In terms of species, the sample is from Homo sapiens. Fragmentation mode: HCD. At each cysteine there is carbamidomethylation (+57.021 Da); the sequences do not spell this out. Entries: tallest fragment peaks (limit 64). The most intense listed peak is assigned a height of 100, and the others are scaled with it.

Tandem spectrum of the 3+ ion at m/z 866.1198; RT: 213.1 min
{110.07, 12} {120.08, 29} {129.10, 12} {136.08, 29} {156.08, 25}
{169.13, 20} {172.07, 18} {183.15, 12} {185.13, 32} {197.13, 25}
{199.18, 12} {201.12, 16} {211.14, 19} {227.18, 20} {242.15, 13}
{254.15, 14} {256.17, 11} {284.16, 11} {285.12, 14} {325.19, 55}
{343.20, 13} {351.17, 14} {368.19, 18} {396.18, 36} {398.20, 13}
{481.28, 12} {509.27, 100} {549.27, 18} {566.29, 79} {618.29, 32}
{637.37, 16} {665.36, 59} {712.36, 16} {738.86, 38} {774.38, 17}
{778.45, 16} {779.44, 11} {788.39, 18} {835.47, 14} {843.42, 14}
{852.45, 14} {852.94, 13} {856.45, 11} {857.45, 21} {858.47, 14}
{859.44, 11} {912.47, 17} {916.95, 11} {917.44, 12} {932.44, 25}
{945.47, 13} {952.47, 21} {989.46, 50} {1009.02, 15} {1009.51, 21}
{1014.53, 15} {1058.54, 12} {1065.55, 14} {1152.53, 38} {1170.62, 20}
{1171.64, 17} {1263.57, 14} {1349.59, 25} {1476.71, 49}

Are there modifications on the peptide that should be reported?
Yes, modified as follows: cyclisation to pyroglutamate on the N-terminus.

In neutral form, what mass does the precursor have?
2595.338 Da, obtained as 3 × (m/z − 1.00728).

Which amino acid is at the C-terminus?
H, histidine.

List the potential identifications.
* (pyro)-QLGNLGVLGITAPVQYGGSGLGYLEH 0.99

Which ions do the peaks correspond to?
* 509.27 = b5
* 566.29 = b6
* 665.36 = b7
* 325.19 = int(PVQ)
* 989.46 = y10
* 1476.71 = y14
* 738.86 = y14 2+
* 1152.53 = y11
* 396.18 = b4
* 618.29 = y5
* 136.08 = immonium Y
* 197.13 = a2
* 932.44 = y9
* 156.08 = y1
* 172.07 = int(GN)
* 549.27 = b6-NH3
* 368.19 = a4
* 788.39 = y7
* 774.38 = y15 2+
* 778.45 = b8
* 637.37 = a7
* 1263.57 = y12-NH3
* 285.12 = y2
* 835.47 = b9
* 254.15 = a3
* 343.20 = int(GITA)
* 398.20 = y3
* 481.28 = a5
* 110.07 = immonium H

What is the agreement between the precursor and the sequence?
A theoretical m/z of 866.1184 puts the error at +1.6 ppm.

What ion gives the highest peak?
Assignment for m/z 509.27: b5, i.e. the first 5 residues (QLGNL), charge 1+.

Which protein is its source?
Isovaleryl-CoA dehydrogenase, mitochondrial (IVD, P26440), residues 86 to 111.